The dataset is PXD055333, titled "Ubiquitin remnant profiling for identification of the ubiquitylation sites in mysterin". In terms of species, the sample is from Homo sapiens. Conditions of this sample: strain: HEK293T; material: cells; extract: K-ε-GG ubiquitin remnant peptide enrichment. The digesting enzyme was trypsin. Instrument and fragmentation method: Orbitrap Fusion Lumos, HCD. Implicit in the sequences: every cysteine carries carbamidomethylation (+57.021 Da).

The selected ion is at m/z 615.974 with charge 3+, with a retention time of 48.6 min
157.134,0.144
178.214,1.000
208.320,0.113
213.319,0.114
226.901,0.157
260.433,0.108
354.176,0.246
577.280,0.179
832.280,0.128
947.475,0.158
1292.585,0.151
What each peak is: y4 (577.280); y6 (947.475); y9 (1292.585); a2 (157.134)
First choice: LAQQIANCK[GG]QCIER, 60% / anything else, 40%
Measured neutral mass: 1844.900 Da